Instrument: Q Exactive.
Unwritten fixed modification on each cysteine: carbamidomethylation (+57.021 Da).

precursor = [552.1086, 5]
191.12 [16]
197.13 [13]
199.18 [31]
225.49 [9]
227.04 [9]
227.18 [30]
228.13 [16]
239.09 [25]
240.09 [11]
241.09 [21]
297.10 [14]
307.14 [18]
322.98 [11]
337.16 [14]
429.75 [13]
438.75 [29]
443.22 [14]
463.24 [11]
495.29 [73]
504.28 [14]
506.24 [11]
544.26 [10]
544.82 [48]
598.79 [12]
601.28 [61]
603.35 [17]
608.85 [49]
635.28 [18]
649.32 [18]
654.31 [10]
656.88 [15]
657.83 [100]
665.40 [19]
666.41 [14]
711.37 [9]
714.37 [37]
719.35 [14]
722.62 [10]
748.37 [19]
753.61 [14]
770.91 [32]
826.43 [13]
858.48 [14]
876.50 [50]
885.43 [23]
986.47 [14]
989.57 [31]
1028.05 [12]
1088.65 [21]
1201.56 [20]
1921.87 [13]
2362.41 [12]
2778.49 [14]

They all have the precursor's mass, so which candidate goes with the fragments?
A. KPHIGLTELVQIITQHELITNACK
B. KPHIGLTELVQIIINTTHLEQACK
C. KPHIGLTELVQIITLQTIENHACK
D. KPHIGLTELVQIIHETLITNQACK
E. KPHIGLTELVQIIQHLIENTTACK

(B)
Matched b and y ions: 12 for A, 21 for B, 12 for C, 13 for D and 12 for E.

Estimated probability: 0.99
What each peak is:
m/z 199.18: internal-II-CO
m/z 227.18: internal-II
m/z 228.13: internal-VQ
m/z 307.14: y(2)
m/z 429.75: b(8)-H2O++
m/z 438.75: b(8)++
m/z 443.22: y(7)++
m/z 495.29: b(9)++
m/z 506.24: y(4)
m/z 544.26: y(9)++
m/z 544.82: b(10)++
m/z 601.28: y(10)++
m/z 608.85: b(11)++
m/z 635.28: y(5)
m/z 649.32: y(11)-NH3++
m/z 656.88: b(12)-NH3++
m/z 657.83: y(11)++
m/z 665.40: b(12)++
m/z 714.37: y(12)++
m/z 748.37: y(6)
m/z 770.91: y(13)++
m/z 826.43: y(14)-NH3++
m/z 858.48: b(8)-H2O
m/z 876.50: b(8)
m/z 885.43: y(7)
m/z 986.47: y(8)
m/z 989.57: b(9)
m/z 1088.65: b(10)
m/z 1201.56: y(10)